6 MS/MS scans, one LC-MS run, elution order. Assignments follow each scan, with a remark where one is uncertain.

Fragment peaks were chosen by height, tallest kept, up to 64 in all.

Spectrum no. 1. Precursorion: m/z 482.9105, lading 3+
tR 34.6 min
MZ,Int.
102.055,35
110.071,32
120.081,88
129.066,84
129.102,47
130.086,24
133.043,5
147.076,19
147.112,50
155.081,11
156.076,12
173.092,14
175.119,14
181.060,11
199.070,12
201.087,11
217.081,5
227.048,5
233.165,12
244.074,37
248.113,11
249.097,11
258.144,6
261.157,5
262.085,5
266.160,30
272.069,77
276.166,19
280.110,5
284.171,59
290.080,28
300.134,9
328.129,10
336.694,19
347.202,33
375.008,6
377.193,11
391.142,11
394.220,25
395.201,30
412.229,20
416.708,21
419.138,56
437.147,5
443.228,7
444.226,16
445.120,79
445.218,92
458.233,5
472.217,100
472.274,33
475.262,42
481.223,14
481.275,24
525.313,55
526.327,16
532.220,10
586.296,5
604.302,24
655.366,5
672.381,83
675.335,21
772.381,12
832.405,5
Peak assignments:
175.119: y1 +R
276.166: y2 +T
347.202: y3 +A
475.262: y4 +Q
604.302: y5 +E
675.335: y6 +A
772.381: b6
458.233: y4-NH3
586.296: y5-H2O
120.081: b2-H2O++
481.275: b4-H2O
102.055: E immonium
Peptide matches:
1. KQELSE(+57.02)AEQATR: 45%
2. KQE(+57.02)LSEAEQATR: 25%
Same sequence; the site is what is uncertain.
Measured neutral mass: 1445.710 Da

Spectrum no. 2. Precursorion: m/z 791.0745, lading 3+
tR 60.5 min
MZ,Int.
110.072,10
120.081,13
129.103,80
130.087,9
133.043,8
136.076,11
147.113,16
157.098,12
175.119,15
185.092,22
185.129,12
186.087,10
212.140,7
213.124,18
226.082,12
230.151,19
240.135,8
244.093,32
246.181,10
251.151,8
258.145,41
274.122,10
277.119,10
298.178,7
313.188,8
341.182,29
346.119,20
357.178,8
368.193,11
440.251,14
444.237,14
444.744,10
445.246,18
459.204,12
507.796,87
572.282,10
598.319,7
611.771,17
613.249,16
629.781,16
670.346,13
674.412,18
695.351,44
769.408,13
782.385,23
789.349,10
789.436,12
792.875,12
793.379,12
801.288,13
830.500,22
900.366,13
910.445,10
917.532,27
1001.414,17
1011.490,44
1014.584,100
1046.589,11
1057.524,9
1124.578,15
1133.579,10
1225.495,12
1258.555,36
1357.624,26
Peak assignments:
147.113: y1 +K
246.181: y2 +V
674.412: y6
830.500: y8 +GV
917.532: y9 +S
1014.584: y10 +P
507.796: y10++
157.098: b1 +(+57.02)-V
258.145: b2 +T
1258.555: b12
629.781: b12++
1357.624: b13 +V
130.087: y1-NH3
240.135: b2-H2O
341.182: b3-H2O
440.251: b4-H2O
598.319: b6-H2O
368.193: b7-H2O++
129.103: a1
230.151: a2
185.092: internal PS
110.072: H immonium
Peptide matches:
1. (+57.02)-VTTVASHTSDSDVPSGVTEVVVK: 35%
Measured neutral mass: 2370.202 Da

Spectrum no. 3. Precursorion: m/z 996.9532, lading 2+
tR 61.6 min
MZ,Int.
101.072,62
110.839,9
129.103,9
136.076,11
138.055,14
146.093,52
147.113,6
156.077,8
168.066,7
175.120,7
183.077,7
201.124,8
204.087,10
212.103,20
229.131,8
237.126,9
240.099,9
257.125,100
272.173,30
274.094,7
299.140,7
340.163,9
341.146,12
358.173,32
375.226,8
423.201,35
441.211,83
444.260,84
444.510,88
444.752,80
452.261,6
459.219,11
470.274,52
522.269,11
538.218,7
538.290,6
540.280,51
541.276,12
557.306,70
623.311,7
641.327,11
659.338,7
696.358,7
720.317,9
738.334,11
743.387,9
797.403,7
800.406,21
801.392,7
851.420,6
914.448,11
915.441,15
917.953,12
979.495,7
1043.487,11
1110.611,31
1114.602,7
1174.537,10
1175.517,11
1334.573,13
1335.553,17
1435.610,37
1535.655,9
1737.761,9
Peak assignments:
175.120: y1 +R
272.173: y2 +P
470.274: y4 +PT
557.306: y5 +S
743.387: y6 +W
800.406: y7 +G
914.448: y8 +N
1043.487: y9 +E
1174.537: y10 +M
1334.573: y11 +C(+57.02)
1435.610: y12 +T
257.125: b2 +(+57.02)-AQ
358.173: b3 +T
459.219: b4 +T
659.338: b6 +VT
452.261: y4-H2O
240.099: b2-NH3
340.163: b3-H2O
341.146: b3-NH3
441.211: b4-H2O
540.280: b5-H2O
641.327: b6-H2O
101.072: a1
229.131: a2
201.124: internal TV
Peptide matches:
1. (+57.02)-AQTTVTC(+57.02)MENGWSPTPR: 75%
Measured neutral mass: 1991.892 Da

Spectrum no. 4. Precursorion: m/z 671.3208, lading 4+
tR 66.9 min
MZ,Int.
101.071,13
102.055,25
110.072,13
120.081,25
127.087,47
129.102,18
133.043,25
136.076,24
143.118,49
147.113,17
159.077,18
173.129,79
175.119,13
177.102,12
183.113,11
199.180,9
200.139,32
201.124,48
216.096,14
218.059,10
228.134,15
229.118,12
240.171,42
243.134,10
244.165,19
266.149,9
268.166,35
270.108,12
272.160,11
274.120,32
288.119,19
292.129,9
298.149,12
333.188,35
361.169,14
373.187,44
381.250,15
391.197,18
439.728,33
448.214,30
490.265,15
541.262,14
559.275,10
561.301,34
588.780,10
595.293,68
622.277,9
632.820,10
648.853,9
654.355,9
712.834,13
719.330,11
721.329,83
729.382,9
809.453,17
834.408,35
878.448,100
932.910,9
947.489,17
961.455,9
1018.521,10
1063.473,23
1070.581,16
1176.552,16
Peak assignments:
175.119: y1 +R
595.293: y5
298.149: y5++
391.197: y7++ +SV
878.448: y8 +P
439.728: y8++
632.820: y12++
712.834: y13++ +C(+57.02)
201.124: b2 +TV
559.275: b6
183.113: b2-H2O
541.262: b6-H2O
654.355: b7-H2O
173.129: a2
270.108: internal SAE-H2O
288.119: internal SAE
101.071: Q immonium
102.055: E immonium
110.072: H immonium
133.043: C(cam) immonium
Peptide matches:
1. TVSAEALESQELC(+57.02)GTEVPSVPEHGR: 90%
Formula: C111H180N32O43S | From protein: Alpha-2-macroglobulin (A2M, P01023) | Residues: 871-895 | Measured neutral mass: 2681.254 Da

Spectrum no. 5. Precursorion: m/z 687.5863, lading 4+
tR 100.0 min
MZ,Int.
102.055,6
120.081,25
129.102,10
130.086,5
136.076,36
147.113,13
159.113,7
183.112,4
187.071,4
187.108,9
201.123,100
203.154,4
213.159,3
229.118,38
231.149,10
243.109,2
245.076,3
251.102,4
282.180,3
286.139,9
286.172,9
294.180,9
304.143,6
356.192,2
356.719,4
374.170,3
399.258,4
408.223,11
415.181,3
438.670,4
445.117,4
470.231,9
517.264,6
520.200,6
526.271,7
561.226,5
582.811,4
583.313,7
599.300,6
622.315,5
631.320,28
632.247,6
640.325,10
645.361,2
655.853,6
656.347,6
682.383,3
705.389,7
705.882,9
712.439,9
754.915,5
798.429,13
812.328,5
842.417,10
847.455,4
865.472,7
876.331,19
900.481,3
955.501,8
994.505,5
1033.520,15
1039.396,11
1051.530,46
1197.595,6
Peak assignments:
147.113: y1 +K
470.231: y3 +H(+57.02)E
583.313: y4 +L
682.383: y5 +V
842.417: y6 +C(+57.02)
955.501: y7 +L
1197.595: y9 +NQ
599.300: y9++
655.853: y10++ +L
705.389: y11++ +V
754.915: y12++ +V
798.429: y13++ +S
304.143: b2 +RM(+15.99)
561.226: b4 +PC(+57.02)
876.331: b7 +AED
438.670: b7++
1039.396: b8 +Y
520.200: b8++
129.102: y1-H2O
130.086: y1-NH3
812.328: b7-CH4SO
356.192: internal LNQ
399.258: internal LSVV
102.055: E immonium
136.076: Y immonium
Peptide matches:
1. RM(+15.99)PC(+57.02)AEDYLSVVLNQLC(+57.02)VLH(+57.02)EK: 55%
2. RM(+15.99)PC(+57.02)AEDYLSVVLNQLC(+57.02)VLHE(+57.02)K: 20%
Same sequence; the site is what is uncertain.
Measured neutral mass: 2746.316 Da

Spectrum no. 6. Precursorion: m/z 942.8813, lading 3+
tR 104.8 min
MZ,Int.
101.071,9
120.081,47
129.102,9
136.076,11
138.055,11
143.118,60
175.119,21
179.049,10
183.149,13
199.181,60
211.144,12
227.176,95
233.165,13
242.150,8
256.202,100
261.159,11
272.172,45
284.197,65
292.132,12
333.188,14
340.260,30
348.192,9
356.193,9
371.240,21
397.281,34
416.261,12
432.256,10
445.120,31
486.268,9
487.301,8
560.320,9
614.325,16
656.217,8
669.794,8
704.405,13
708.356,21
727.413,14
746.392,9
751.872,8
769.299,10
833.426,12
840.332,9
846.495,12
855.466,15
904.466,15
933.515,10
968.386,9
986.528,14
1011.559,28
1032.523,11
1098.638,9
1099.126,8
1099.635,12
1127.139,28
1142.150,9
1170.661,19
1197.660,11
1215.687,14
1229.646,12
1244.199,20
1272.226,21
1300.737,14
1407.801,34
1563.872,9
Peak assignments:
175.119: y1 +R
272.172: y2 +P
371.240: y3 +V
486.268: y4 +D
614.325: y5 +Q
727.413: y6 +L
855.466: y7 +Q
1011.559: y9 +GV
1197.660: y11 +SV
1407.801: y13 +PL
704.405: y13++
1563.872: y15 +GV
1127.139: y21++
1170.661: y22++ +S
1244.199: y23++ +F
1300.737: y24++ +L
227.176: b2 +LL
340.260: b3 +L
1098.638: b21-NH3++
199.181: a2
183.149: internal PL-CO
211.144: internal PL
233.165: internal LF-CO
242.150: internal QL
261.159: internal LF
348.192: internal LFS
101.071: Q immonium
120.081: F immonium
Peptide matches:
1. LLLFSPSVVH(+57.02)LGVPLSVGVQLQDVPR: 40%
2. (+57.02)-LLLFSPSVVHLGVPLSVGVQLQDVPR: 30%
Same sequence; the site is what is uncertain.
Measured neutral mass: 2825.622 Da

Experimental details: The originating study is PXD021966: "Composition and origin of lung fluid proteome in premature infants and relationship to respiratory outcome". The sample originates from Homo sapiens. Global proteomics of tracheal aspirate and plasma from intubated extremely premature infants with lung injury, to find the composition and origin of lung fluid proteins and candidate biomarkers of later respiratory outcome. This deposit contains tracheal aspirate and plasma runs from different infants. Tracheal aspirate supernatants and plasma reduced with DTT, alkylated with iodoacetamide, trypsin digested; label-free nanoUPLC (NanoAcquity) MS/MS on Q Exactive Plus; Protein Prospector quantitation. Sample details: material: blood plasma; clinical group: intubated premature infant with lung injury. The digestion used trypsin. The experiment used HCD for fragmentation.